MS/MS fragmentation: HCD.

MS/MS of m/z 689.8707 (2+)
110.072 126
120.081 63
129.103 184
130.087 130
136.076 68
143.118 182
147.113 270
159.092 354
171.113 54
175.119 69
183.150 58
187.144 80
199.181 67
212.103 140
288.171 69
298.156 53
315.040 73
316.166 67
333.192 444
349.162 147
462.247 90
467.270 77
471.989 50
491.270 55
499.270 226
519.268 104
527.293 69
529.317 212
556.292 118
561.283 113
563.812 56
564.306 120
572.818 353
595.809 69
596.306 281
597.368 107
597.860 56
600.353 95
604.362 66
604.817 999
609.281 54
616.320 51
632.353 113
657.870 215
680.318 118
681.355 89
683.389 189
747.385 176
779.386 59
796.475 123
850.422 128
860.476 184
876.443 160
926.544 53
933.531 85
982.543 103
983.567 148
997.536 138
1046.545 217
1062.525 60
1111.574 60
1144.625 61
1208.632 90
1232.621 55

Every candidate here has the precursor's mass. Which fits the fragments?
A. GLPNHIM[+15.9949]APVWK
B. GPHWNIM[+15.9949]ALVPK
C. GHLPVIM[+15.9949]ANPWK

Selected: A, GLPNHIM[+15.9949]APVWK. Looking at matched b and y ions, we get 19 for A, 2 for B and 4 for C.

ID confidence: 0.99
What each peak is: 110.07 (imm. H) | 129.10 (y1-H2O) | 130.09 (y1-NH3) | 143.12 (a2) | 147.11 (y1) | 159.09 (imm. W) | 171.11 (b2) | 212.10 (int. PN) | 316.17 (y2-NH3) | 333.19 (y2) | 349.16 (int. PNH) | 462.25 (int. LPNH) | 467.27 (y8-CH4SO²⁺) | 491.27 (a5) | 499.27 (y8²⁺) | 519.27 (b5) | 529.32 (y4) | 556.29 (y9²⁺) | 572.82 (y10-CH4SO²⁺) | 596.31 (y10-NH3²⁺) | 600.35 (y5) | 604.36 (a6) | 604.82 (y10²⁺) | 609.28 (int. PNHIM[+15.9949]) | 632.35 (b6) | 657.87 (prec-CH4SO²⁺) | 680.32 (int. PNHIM[+15.9949]A) | 681.36 (prec-NH3²⁺) | 683.39 (y6-CH4SO) | 747.39 (y6) | 779.39 (b7) | 796.48 (y7-CH4SO) | 850.42 (b8) | 860.48 (y7) | 933.53 (y8-CH4SO) | 982.54 (b10-CH4SO) | 997.54 (y8) | 1046.55 (b10) | 1111.57 (y9) | 1144.63 (y10-CH4SO) | 1208.63 (y10) | 1232.62 (b11)